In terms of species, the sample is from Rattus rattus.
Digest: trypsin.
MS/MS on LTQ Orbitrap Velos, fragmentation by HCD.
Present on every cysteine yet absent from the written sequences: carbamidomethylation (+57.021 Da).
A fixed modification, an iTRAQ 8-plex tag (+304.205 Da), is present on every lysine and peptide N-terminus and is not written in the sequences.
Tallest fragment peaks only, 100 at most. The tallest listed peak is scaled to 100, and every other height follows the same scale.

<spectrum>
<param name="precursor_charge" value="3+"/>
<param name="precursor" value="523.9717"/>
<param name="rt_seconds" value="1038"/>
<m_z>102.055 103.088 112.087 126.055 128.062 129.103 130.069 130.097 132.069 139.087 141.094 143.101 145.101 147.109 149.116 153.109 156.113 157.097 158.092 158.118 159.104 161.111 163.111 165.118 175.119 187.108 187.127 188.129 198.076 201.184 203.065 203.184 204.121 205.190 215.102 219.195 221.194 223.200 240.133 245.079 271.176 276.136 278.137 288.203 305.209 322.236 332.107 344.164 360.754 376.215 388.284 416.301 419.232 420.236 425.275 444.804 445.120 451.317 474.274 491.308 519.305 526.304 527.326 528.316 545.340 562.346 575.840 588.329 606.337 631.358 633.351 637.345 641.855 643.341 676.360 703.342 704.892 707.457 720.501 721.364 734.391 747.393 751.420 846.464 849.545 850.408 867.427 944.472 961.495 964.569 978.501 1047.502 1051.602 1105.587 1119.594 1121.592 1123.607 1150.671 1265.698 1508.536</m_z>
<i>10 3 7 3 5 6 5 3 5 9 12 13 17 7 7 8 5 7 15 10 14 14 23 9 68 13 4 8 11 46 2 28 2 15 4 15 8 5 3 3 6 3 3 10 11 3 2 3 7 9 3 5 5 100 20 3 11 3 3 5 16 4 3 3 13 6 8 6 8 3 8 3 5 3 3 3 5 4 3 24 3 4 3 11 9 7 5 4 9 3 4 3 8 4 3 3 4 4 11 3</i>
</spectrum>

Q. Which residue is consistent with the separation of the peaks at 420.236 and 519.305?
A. Delta = 99.069; match: valine (V) (residue mass 99.068).

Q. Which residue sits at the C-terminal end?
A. Residue: arginine (R).

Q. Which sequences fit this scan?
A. {"DVSDEKLR": 0.99}

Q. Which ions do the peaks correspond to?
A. y1 at 175.119, y2 at 288.203, y3 at 720.501, y3++ at 360.754, y4 at 849.545, y4++ at 425.275, y5 at 964.569, y6 at 1051.602, y6++ at 526.304, y7 at 1150.671, y7++ at 575.840, b1 at 420.236, b2 at 519.305, b3 at 606.337, b4 at 721.364, b5 at 850.408, b6++ at 641.855, y1-NH3 at 158.092, y2-NH3 at 271.176, y5-NH3++ at 474.274, b3-H2O at 588.329, a2 at 491.308, internal-VS at 187.108, internal-SD at 203.065, internal-DE at 245.079, internal-SDE at 332.107, internal-EK at 562.346, imm(E) at 102.055, imm(R-NH3) at 112.087, tag ion at 305.209

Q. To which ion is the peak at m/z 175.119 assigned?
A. m/z 175.119 is y1: the last residue (R), charge 1+.

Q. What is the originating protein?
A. Citrate synthase, mitochondrial (Cs, Q8VHF5, Rattus norvegicus), residues 322 to 329 (other genes whose proteins hold it: 1).

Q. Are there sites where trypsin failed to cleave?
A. Yes, 1: after K6.